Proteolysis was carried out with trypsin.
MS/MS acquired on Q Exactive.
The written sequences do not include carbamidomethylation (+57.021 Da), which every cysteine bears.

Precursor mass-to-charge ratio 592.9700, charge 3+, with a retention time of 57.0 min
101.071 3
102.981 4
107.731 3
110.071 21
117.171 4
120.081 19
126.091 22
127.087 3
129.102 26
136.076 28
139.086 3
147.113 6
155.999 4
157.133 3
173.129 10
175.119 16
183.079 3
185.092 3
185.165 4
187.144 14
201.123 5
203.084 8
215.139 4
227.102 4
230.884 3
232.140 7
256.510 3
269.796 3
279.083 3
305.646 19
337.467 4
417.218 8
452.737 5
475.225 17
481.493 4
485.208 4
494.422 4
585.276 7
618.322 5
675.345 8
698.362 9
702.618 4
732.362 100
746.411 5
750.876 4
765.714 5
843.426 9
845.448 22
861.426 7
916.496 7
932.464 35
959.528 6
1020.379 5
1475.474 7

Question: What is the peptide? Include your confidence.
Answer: IGHGYK[Acetyl]YAIGSLNEGR
Certainty: 0.98

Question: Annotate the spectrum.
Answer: 175.119 = y1, 232.140 = y2, 475.225 = y4, 675.345 = y6, 732.362 = y7, 845.448 = y8, 698.362 = b6, 861.426 = b7, 932.464 = b8, 173.129 = SL-CO internal, 201.123 = SL internal, 110.071 = Imm-H, 126.091 = Imm-K(ac)-NH3, 136.076 = Imm-Y

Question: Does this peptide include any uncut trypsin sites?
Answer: No, none.

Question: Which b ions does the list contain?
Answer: b6, b7 and b8.